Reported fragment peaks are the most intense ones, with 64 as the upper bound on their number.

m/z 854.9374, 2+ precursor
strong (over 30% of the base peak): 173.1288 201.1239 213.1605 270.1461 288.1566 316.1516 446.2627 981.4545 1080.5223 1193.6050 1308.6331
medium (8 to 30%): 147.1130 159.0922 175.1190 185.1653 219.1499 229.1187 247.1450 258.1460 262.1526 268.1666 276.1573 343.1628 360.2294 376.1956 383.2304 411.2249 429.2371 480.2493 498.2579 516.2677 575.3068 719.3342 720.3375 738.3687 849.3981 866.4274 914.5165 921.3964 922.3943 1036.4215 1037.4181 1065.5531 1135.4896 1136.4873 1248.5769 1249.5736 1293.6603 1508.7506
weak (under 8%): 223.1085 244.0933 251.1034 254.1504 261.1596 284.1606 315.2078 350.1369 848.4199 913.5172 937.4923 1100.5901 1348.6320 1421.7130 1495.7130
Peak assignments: 147.11 (y1), 276.16 (y2), 446.26 (y4), 575.31 (y5), 738.37 (y6), 866.43 (y7), 981.45 (y8), 1080.52 (y9), 1193.61 (y10), 1308.63 (y11), 1421.71 (y12), 1508.75 (y13), 201.12 (b2), 288.16 (b3), 516.27 (b5), 258.15 (y2-H2O), 429.24 (y4-NH3), 848.42 (y7-H2O), 849.40 (y7-NH3), 270.15 (b3-H2O), 383.23 (b4-H2O), 498.26 (b5-H2O), 173.13 (a2), 185.17 (internal IV-CO), 213.16 (internal IV), 229.12 (internal LD), 244.09 (internal DQ), 316.15 (internal SLD), 343.16 (internal VDQ), 350.14 (internal YEG)
Candidate: SLSLDIVDQYEGLEK
Conf.: 0.99
Close rivals: none found
Mass error: +2.1 ppm; Intensity explained: 70%; Backbone bonds with an ion: 12 of 14; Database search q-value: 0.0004

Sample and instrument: Recorded for this sample: organism: Pseudodiploria strigosa; material: coral nubbin (tissue with skeleton). Proteolysis: trypsin. Instrument for these spectra: Orbitrap Fusion Lumos.